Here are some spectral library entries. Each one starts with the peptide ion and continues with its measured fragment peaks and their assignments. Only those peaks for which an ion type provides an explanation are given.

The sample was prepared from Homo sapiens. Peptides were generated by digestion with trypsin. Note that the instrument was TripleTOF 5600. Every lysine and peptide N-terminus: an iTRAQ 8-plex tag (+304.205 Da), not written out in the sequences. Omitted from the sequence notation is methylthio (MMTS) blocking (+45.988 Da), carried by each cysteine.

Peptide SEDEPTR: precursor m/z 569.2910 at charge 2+
(175.120 94) y1
(276.170 56) y2
(305.212 56) tag ion
(356.195 51) y3-17
(373.218 193) y3
(484.261 26) y4-18
(502.271 189) y4
(503.282 10) b2-18
(521.279 39) b2
(560.287 39) precursor-18^2+
(617.287 39) y5
(636.302 114) b3
(765.349 69) b4
(1137.565 999) precursor
Certainty: high, 99%

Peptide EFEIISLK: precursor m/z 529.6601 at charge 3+
(305.214 265) tag ion
(434.249 446) b1
(451.319 999) y1
(553.324 96) a2
(564.401 580) y2
(581.322 203) b2
(651.440 290) y3
(710.374 631) b3
(823.450 362) b4
Certainty: high, 99%

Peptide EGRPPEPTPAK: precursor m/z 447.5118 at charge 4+
(305.211 428) tag ion
(451.311 999) y1
(485.761 628) b6^2+
(522.355 257) y2
(584.819 285) b8^2+
(619.410 353) y3
(1140.635 230) y8
Certainty: high, 99%

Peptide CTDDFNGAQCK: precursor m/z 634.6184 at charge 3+
(305.213 213) tag ion
(332.108 151) internal TDD
(451.320 999) y1
(454.215 243) b1
(600.315 485) y2
(711.339 424) y3-17
(785.322 706) b4
(1103.443 272) b7
Certainty: high, 99%

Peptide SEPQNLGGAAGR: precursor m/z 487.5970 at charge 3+
(175.118 213) y1
(186.088 200) internal GGA
(215.112 138) y2-17
(226.118 328) internal PQ
(286.153 188) y3-17
(340.159 203) internal PQN
(392.242 277) b1
(431.237 329) y5
(493.287 379) a2
(503.270 231) b2-18
(521.283 999) b2
(601.341 493) y7
(698.365 101) y8-17
(715.389 249) y8
(746.386 229) b4
(860.433 251) b5
Certainty: high, 99%